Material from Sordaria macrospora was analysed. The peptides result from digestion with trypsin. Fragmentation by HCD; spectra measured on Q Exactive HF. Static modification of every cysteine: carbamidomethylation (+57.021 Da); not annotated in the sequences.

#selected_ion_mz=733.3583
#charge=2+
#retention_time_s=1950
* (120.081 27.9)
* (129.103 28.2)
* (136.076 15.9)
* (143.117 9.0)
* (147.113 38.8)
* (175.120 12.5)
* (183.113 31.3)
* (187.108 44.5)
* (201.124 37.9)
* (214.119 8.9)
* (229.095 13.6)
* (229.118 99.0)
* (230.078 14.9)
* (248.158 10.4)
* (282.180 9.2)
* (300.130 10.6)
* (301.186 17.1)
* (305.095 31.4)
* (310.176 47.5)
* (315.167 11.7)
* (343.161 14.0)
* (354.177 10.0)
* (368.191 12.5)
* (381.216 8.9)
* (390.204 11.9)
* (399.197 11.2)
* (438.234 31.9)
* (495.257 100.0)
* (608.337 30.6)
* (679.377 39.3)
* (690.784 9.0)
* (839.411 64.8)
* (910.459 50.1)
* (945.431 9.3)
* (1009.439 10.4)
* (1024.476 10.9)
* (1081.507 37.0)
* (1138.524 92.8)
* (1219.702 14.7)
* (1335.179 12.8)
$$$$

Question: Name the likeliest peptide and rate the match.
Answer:
  LDVGGNACALGGAYK - secure, 99%

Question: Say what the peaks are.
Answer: 129.10 = y(1)-H2O; 136.08 = Y immonium; 147.11 = y(1); 201.12 = a(2); 214.12 = internal VGG; 229.10 = internal GGN; 229.12 = b(2); 300.13 = internal GGNA; 310.18 = y(2); 381.22 = y(3); 438.23 = y(4); 495.26 = y(5); 608.34 = y(6); 679.38 = y(7); 839.41 = y(8); 910.46 = y(9); 1024.48 = y(10); 1081.51 = y(11); 1138.52 = y(12)

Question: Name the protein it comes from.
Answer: Xylulose kinase (SMACR_02164, A0A8S8ZWA5), residues 518 to 532.

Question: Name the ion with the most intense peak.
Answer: Peak at m/z 495.257, assigned y(5): the last 5 residues (GGAYK), charge 1+.

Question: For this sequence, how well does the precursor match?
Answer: A theoretical m/z of 733.3588 puts the error at -0.7 ppm.

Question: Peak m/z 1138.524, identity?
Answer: The ion observed at m/z 1138.524 is y(12). It represents the last 12 residues (GGNACALGGAYK), charge 1+.